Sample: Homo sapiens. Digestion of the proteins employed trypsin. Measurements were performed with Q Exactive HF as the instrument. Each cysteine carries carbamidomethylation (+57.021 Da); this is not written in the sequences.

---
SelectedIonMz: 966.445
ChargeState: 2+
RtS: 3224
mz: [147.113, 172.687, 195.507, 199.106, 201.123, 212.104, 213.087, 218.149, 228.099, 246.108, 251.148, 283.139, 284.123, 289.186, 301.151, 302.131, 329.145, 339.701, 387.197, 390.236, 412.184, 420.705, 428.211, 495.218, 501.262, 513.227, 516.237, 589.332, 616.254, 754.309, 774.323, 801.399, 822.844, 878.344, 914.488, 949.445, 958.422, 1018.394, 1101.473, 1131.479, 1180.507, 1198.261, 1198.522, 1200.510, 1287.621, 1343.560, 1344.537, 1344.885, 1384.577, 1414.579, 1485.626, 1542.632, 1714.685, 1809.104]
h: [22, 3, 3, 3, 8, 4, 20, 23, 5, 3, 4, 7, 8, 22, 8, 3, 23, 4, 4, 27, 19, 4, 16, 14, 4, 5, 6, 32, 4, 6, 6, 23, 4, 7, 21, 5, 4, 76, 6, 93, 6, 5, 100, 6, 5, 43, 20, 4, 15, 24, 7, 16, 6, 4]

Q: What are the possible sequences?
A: RTEEEEEDLPDAQTAAK 99%

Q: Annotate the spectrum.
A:
y1+ 147.113
y2+ 218.149
y3+ 289.186
y4+ 390.236
y6+ 589.332
y8+ 801.399
y9+ 914.488
y12+ 1287.621
b3+ 387.197
b4+ 516.237
b6+ 774.323
b8+ 1018.394
b9+ 1131.479
b11+ 1343.560
b12+ 1414.579
b13+ 1542.632
y2-NH3+ 201.123
y5-NH3+ 501.262
internal PD 213.087
internal AQT-H2O 283.139
internal PDA 284.123
internal AQT 301.151
internal PDAQ 412.184
internal PDAQT 513.227